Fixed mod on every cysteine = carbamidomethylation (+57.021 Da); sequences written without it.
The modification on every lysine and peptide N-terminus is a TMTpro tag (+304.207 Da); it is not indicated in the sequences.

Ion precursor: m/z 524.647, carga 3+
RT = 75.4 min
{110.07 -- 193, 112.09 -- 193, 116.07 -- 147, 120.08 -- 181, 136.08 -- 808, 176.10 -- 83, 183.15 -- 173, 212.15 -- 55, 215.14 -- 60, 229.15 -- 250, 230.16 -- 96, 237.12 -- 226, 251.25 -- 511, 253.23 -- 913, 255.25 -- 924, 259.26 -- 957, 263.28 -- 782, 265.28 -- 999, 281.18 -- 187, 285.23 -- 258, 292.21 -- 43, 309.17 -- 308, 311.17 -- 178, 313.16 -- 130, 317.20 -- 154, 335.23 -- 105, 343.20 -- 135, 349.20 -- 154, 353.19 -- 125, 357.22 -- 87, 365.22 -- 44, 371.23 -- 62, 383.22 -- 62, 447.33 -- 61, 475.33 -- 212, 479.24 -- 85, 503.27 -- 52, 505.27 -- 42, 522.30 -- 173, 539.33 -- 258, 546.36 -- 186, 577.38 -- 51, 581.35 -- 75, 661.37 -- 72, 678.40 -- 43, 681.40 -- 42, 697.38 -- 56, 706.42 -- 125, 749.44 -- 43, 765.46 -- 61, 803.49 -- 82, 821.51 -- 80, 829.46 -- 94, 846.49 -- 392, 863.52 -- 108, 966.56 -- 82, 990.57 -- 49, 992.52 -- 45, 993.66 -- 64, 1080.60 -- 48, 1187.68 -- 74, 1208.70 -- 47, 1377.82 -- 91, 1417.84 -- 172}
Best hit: GLAYPARPGPLR
Certainty: probable, 90%
Mods: only the fixed ones | Calculated mass: 1570.9268 Da | Matched intensity: 21% | Source protein: LEM domain-containing protein 2 (A0A8C2LR99) | Residues: 109-120 | Organism: Cricetulus griseus | Neutral mass: 1570.919 Da | Order taken from the database: G1-L2, P5-R7, P8-G9, P10-R12
Ion assignments: imm R-NH3 = 112.09; imm Y = 136.08; a2 = 447.33; b2 = 475.33; y9-NH3^2 = 505.27; y5-NH3 = 522.30; y5 = 539.33; b3 = 546.36; y6-NH3 = 678.40; y7-NH3 = 749.44; y8-NH3 = 846.49; y8 = 863.52; y10-NH3 = 1080.60; b9 = 1187.68

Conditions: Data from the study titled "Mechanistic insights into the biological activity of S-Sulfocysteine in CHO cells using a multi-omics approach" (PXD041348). Sample organism: Cricetulus griseus. The sample: run type: fraction series; strain: CHO-K1 GS; material: cells; extract: tryptic peptides, high pH reversed-phase fraction; fraction: fraction 4. Enzymatic digestion was performed using trypsin. Data acquired on timsTOF Pro.